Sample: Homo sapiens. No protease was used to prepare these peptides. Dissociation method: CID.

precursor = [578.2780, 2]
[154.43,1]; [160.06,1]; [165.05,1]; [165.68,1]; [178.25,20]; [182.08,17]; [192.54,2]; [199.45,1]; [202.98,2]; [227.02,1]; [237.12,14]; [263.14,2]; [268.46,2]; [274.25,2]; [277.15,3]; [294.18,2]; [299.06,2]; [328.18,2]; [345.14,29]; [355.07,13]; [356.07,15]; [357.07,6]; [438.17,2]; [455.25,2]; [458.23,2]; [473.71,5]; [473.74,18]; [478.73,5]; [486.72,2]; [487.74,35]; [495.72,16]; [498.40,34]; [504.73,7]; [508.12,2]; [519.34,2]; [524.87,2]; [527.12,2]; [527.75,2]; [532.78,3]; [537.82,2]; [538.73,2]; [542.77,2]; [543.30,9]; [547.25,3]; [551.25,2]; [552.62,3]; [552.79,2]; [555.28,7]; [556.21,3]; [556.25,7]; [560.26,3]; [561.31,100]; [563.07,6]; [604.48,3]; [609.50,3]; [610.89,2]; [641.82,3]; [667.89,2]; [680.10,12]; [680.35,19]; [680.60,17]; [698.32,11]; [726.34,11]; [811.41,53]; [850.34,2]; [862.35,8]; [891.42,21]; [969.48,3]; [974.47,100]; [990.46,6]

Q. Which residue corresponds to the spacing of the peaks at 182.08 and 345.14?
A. The spacing of 163.06 matches tyrosine (Y), whose residue mass is 163.06.

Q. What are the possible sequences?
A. GEGGHLFLYY
Match confidence: 99%

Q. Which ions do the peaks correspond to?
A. 974.47 b9, 811.41 b8, 487.74 b9^2+, 345.14 y2, 182.08 y1, 698.32 b7, 478.73 b9-H2O^2+, 969.48 y8, 551.25 b6, 458.23 y3, 438.17 b5